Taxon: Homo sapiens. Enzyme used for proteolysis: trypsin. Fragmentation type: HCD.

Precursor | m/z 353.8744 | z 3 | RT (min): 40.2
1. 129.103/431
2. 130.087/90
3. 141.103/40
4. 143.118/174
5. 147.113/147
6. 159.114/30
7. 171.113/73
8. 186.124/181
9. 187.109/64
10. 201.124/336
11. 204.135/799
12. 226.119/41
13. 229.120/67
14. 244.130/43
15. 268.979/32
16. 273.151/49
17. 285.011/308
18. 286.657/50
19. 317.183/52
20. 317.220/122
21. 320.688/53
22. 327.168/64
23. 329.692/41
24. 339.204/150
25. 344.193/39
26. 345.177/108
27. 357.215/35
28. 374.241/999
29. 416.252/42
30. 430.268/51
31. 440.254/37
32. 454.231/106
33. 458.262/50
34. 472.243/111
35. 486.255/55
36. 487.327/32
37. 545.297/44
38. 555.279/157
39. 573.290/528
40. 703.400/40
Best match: N(+0.98)LKDTLGIGK
Conf.: tentative, 50%
Alternative assignments: N(+0.98)LKDTLGLGK - tentative, 50%
The I/L forms fit the peaks equally well.
Observed mass: 1058.601 Da
Fragment matches, taking the likeliest candidate: 374.24 [y4], 204.14 [y2], 573.29 [b5], 129.10 [y1-18], 201.12 [a2], 186.12 [y2-18], 143.12 [LG-28 internal], 555.28 [b5-18], 339.20 [b3-18], 147.11 [y1], 317.22 [y3], 472.24 [b4], 345.18 [KDT internal], 454.23 [b4-18], 130.09 [y1-17], 171.11 [LG internal], 229.12 [b2], 327.17 [KDT-18 internal], 187.11 [y2-17], 458.26 [LKDT internal], 545.30 [a5], 244.13 [KD internal], 416.25 [y8(2+)], 703.40 [y7], 357.22 [b3], 487.33 [y5], 159.11 [y3(2+)]